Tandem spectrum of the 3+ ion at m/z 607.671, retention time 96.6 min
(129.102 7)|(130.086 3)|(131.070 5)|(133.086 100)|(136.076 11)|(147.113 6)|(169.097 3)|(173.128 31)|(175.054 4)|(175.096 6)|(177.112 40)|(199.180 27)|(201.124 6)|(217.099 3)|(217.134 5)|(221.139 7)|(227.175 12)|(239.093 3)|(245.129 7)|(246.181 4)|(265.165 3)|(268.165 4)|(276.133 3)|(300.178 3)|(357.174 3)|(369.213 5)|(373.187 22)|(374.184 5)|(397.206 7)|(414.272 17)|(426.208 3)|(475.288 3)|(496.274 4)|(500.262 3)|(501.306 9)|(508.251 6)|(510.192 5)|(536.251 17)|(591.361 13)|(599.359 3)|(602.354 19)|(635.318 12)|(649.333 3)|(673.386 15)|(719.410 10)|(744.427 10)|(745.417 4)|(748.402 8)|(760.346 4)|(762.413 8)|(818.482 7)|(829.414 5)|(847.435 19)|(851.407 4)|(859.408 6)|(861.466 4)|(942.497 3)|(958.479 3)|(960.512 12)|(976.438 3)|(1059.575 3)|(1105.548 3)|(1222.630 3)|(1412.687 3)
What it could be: {"ILPFQYVLCAATSPAVK": "99%"}
Modified residues: none
Chemical formula: C86H137N19O22S
Calculated monoisotopic mass: 1819.9906 Da
Bonds covered: 12 of 16
Species: Homo sapiens
Observed mass: 1819.991 Da
Peak identities: 129.102 is y1-H2O, 130.086 is y1-NH3, 136.076 is Imm-Y, 147.113 is y1, 199.180 is a2, 227.175 is b2, 246.181 is y2, 268.165 is internal PAV, 357.174 is internal ATSP, 373.187 is internal PFQ, 414.272 is y4, 501.306 is y5, 536.251 is internal PFQY, 599.359 is b5, 602.354 is y6, 635.318 is internal PFQYV, 673.386 is y7, 744.427 is y8, 748.402 is internal PFQYVL, 762.413 is b6, 829.414 is y9-H2O, 847.435 is y9, 942.497 is y10-H2O, 960.512 is y10, 1059.575 is y11, 1222.630 is y12

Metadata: Species sampled: Homo sapiens. Sample details: strain: HEK293; material: cell lysate; extract: GFP-Trap affinity pull-down. The digestion used trypsin. Acquired on Q Exactive HF-X with HCD.